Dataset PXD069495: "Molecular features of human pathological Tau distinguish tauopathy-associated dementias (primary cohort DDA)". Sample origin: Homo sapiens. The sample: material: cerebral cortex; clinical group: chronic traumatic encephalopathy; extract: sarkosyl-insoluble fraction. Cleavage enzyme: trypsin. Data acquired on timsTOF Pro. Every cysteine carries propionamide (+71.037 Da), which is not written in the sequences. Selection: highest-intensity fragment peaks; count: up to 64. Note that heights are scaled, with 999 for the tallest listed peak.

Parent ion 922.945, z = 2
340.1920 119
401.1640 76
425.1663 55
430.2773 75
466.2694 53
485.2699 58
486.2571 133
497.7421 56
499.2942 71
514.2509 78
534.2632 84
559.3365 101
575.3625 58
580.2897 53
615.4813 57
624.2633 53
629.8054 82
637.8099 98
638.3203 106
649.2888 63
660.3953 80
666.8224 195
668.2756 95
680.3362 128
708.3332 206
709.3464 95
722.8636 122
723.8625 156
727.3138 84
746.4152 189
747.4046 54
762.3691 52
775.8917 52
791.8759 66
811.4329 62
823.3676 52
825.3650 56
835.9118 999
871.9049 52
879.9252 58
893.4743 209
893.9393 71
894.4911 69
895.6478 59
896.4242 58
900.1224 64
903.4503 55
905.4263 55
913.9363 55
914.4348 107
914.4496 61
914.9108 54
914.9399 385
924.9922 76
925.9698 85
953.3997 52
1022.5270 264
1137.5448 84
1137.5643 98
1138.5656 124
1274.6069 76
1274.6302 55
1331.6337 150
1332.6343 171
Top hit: SSPELGHDEFSTQALAR
Match probability: 99%
Explained intensity: 45%
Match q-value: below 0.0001
Protein's organism: Homo sapiens
Precursor neutral mass: 1843.875 Da
Cleavage: one end was not made by the enzyme
Order not shown by the fragments: P3-E4, E9-F10, S11-Q13, A14-R17
Annotation:
y(15)(2+) 835.91
y(9) 1022.53
b(7) 708.33
y(7) 746.42
y(12) iso1 1332.63
y(12) 1331.63
a(5) 486.26
a(7) 680.34
y(13)(2+) 722.86
parent-NH3(2+) 914.43
y(11)(2+) 637.81
internal-PELGH 534.26
y(10) 1137.54
b(5) 514.25
b(4) 401.16
y(11) 1274.61
y(4) 430.28
parent-H2O(2+) 913.94